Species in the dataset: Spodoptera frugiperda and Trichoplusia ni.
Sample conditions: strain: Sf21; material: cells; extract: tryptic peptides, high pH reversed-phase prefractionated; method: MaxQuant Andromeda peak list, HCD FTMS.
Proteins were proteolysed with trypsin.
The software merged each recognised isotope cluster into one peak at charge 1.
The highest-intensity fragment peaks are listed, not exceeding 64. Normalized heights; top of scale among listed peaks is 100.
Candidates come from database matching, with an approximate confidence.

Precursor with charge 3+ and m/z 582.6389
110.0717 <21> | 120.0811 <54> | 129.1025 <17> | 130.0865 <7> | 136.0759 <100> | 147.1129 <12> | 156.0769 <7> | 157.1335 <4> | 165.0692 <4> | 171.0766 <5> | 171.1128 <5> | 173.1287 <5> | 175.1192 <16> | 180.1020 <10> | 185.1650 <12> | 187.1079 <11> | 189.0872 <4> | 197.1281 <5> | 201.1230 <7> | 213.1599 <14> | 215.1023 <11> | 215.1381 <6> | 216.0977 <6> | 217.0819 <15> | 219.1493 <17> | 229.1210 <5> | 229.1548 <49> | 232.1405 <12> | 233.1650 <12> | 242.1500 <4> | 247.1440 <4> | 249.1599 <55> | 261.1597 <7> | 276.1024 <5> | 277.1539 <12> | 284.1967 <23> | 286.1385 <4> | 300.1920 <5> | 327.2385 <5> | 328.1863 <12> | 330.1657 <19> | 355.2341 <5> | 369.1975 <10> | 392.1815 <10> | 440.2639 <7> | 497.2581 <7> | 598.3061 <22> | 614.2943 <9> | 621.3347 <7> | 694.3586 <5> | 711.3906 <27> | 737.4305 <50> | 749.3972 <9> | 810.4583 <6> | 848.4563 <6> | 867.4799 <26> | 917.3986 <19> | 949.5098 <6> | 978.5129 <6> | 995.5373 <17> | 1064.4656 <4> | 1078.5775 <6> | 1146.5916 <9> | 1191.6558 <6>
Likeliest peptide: YIDVLM[Oxidation]QGVITQHGR - 99%
PTMs: oxidation on M6 | Formula: C76H124N22O23S | Calculated mass: 1744.8930 Da | Mass error: +1.0 ppm | Bond coverage: 11 of 14 | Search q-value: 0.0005 | Measured neutral mass: 1744.895 Da | Residues whose order the peaks leave open: Y1-I2, V4-M6
Fragment assignments: {"110.0717": "imm H", "136.0759": "imm Y", "175.1192": "y1", "232.1405": "y2", "249.1599": "a2", "277.1539": "b2", "328.1863": "IDV internal", "369.1975": "y3", "392.1815": "b3", "497.2581": "y4", "598.3061": "y5", "694.3586": "y6-NH3", "711.3906": "y6", "810.4583": "y7", "867.4799": "y8", "978.5129": "y9-NH3", "995.5373": "y9", "1078.5775": "y10-CH4SO", "1191.6558": "y11-CH4SO"}